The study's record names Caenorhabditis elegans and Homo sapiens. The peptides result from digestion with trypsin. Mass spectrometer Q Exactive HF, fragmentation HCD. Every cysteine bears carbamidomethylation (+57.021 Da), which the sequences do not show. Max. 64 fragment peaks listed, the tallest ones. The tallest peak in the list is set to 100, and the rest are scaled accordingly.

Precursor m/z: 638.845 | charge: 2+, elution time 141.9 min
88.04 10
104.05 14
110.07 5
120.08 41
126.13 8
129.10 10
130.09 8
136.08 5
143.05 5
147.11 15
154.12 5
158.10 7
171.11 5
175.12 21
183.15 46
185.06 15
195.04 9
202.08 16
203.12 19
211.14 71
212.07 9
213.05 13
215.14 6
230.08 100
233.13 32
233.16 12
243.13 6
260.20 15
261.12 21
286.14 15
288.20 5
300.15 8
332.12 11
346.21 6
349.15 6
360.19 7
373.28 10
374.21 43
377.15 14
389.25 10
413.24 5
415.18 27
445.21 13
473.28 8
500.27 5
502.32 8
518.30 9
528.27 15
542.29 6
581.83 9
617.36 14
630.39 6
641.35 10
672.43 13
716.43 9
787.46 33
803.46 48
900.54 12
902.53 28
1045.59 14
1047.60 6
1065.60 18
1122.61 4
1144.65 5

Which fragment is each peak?
b2 = 230.08, imm. F = 120.08, y7 = 787.46, internal-DGIE = 415.18, a2 = 202.08, internal-IDG = 286.14, y1 = 147.11, y2 = 260.20, b3 = 377.15, b2-NH3 = 213.05, y6 = 672.43, y8 = 900.54, y3 = 373.28, a1 = 88.04, y1-H2O = 129.10, b2-H2O = 212.07, internal-GIE = 300.15, y4 = 502.32, y1-NH3 = 130.09, y9 = 1047.60, a3 = 349.15, internal-GIEI = 413.24

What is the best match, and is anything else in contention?
DNFIDGIEILK [almost certain, 99%]

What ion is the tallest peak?
The peak at m/z 230.08 is assigned to b2, which represents the first 2 residues (DN), charge 1+.